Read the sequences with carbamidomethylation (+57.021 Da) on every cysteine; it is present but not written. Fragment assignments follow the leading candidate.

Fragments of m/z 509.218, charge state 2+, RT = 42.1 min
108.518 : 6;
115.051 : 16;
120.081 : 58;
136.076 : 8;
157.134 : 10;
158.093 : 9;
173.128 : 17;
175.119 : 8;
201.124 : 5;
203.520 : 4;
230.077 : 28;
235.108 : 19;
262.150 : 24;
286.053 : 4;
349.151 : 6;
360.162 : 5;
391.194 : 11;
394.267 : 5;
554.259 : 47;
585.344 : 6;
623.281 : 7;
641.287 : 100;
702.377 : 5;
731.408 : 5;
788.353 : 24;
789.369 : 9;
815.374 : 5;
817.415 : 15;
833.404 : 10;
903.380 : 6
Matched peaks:
y1	175.12
y2	262.15
y3	391.19
y4	554.26
y5	641.29
y6	788.35
y7	903.38
b2	115.05
b3	230.08
y1-NH3	158.09
y5-H2O	623.28
internal-FS	235.11
F immonium	120.08
Y immonium	136.08
Matches:
- GGDFSYESR - confident, 99%
PTMs: none; Monoisotopic mass: 1016.4199 Da; Share of listed intensity explained: 76%; Bond coverage: 7 of 8; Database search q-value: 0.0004; Organism: Hypsibius exemplaris; Observed mass: 1016.421 Da; Order not fixed by the main ion series: none

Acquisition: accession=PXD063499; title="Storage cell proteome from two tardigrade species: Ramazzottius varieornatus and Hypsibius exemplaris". Organisms in this study: Ramazzottius varieornatus and Hypsibius exemplaris. Sample details: material: storage cells; treatment: starved 48 h. Digestion protease: trypsin. Acquisition: HCD on Orbitrap Exploris 480.